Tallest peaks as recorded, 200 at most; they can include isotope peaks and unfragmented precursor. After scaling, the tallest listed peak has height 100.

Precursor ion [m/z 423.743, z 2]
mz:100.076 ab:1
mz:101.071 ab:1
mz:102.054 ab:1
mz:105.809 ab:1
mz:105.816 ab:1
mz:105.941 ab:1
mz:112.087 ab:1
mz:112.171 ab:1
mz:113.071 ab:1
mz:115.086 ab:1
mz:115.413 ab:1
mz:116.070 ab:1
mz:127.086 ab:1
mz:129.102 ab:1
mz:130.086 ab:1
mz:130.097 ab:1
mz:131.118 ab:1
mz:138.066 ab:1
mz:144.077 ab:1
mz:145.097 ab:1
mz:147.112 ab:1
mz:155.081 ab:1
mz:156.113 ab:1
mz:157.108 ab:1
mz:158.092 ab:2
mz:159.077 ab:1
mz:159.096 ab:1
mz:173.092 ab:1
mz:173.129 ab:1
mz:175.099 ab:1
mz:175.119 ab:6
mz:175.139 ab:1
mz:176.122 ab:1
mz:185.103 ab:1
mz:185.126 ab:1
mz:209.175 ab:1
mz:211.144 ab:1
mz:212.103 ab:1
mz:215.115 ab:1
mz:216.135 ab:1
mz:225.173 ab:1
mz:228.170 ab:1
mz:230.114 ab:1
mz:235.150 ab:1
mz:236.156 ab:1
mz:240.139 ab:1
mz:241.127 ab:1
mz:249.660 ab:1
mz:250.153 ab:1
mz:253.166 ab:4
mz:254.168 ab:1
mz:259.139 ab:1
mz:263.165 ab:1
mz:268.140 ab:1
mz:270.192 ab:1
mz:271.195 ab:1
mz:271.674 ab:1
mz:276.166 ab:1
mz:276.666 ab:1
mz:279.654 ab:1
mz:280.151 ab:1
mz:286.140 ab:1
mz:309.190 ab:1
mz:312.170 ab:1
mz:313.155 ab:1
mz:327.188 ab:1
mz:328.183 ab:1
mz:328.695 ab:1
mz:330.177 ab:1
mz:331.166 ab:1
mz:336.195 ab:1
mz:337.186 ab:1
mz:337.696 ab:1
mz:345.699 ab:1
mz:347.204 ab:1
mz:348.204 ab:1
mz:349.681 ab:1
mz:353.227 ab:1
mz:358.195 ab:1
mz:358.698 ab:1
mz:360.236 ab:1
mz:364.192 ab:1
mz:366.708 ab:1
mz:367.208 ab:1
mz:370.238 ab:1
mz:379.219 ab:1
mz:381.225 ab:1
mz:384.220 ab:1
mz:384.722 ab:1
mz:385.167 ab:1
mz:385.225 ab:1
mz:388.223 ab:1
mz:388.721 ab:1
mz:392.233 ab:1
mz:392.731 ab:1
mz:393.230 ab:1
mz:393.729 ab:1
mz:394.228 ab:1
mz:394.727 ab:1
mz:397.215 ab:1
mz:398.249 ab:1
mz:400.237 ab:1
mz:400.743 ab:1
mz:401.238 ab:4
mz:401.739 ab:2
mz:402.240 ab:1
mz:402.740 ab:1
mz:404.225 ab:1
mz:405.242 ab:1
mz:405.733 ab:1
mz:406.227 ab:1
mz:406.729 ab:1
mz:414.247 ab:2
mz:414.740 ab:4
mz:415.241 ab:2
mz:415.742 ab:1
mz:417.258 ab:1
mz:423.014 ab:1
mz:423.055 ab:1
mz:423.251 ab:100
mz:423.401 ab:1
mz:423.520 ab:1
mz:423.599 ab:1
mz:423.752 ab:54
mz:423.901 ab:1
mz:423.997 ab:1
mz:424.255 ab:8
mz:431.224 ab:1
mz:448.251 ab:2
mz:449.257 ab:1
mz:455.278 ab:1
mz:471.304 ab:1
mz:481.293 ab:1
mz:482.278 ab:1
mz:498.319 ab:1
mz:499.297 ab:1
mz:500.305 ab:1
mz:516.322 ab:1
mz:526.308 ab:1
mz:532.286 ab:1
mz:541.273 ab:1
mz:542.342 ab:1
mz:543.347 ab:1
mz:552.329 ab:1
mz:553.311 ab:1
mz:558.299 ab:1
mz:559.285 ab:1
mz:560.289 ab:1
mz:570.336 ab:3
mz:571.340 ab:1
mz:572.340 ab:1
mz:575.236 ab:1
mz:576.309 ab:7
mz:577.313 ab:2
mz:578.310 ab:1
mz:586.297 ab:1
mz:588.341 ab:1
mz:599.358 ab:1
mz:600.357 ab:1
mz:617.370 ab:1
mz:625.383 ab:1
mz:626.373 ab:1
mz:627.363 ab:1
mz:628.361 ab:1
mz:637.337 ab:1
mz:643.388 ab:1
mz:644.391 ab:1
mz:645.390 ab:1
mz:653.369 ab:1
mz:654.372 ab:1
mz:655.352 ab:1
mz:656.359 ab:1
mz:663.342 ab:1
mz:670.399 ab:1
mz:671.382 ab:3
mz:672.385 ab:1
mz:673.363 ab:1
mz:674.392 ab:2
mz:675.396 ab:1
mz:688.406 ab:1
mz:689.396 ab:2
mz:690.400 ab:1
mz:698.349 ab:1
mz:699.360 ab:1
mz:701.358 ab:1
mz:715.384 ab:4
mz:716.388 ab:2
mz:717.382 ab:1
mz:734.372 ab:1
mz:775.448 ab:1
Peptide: ATGTVGGKR
Match probability: 99%
Modified residues: none
Calculated monoisotopic mass: 845.4719 Da
Intensity explained: 10%
Backbone bonds with an ion: 7 of 8
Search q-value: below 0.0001
Species: Akkermansia muciniphila
Stretches of unproven order: G7-K8
Fragment assignments: immonium R-NH3 112.087, a2 145.097, b2-H2O 155.081, y1-H2O 157.108, y1-NH3 158.092, y1-NH3 13C 159.096, b2 173.092, y1 175.119, y1 13C 176.122, b3-H2O 212.103, b3 230.114, y5-NH3++ 250.153, y6++ 309.190, b4-H2O 313.155, y7-H2O++ 328.695, b4 331.166, y7++ 337.696, y3 360.236, y8-H2O++ 379.219, y8++ 388.223, y8++ 13C 388.721, precursor-H2O++ 414.740, precursor-H2O++ 13C 415.241, precursor-H2O++ 13C2 415.742, y4 417.258, y5-NH3 499.297, y5 516.322, y6-H2O 599.358, y6-H2O 13C 600.357, y6 617.370, y7 674.392, y7 13C 675.396, y8 775.448

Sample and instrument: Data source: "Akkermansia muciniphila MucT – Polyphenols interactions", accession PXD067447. The sample is from Akkermansia muciniphila ATCC BAA-835. Recorded for this sample: strain: MucT (ATCC BAA-835); material: cells; medium: basal medium; treatment: vehicle control; time: 21 h. Digestion of the proteins employed trypsin. Data were collected with HCD fragmentation on Orbitrap Exploris 480.